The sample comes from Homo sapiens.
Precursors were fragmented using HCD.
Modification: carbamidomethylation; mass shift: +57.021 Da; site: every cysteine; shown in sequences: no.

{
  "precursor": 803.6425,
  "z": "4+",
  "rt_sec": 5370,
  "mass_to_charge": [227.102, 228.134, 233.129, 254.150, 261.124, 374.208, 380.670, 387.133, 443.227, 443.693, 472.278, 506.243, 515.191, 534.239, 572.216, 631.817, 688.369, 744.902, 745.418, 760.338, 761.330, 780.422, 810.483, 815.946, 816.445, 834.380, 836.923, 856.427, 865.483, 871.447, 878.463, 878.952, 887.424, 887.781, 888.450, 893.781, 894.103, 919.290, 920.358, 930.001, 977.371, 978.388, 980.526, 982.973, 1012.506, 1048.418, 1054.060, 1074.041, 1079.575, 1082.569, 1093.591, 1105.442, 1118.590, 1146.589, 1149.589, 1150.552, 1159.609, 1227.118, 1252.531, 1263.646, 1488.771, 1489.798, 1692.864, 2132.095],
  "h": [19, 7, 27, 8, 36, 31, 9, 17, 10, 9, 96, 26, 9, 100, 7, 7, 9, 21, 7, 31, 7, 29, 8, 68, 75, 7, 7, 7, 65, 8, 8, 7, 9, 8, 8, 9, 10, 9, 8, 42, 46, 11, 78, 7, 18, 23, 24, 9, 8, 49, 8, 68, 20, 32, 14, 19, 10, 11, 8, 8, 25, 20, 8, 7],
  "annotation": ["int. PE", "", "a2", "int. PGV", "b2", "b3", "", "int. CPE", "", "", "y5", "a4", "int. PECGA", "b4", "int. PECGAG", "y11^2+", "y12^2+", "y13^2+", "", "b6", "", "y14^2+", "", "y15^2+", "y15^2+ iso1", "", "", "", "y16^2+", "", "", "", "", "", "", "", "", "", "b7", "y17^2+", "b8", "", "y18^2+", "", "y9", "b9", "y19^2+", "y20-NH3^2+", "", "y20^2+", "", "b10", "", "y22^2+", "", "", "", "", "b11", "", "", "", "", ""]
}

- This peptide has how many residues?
  29 residues long.

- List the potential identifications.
  PYLCPECGAGFTEVAALLLHRSCHPGVSL (confidence 99%)

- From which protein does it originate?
  Zinc finger protein 629 (ZNF629, Q9UEG4), residues 841 to 869.

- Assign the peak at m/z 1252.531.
  m/z: 1252.531 | Ion: b11 | Description: the first 11 residues (PYLCPECGAGF), charge 1+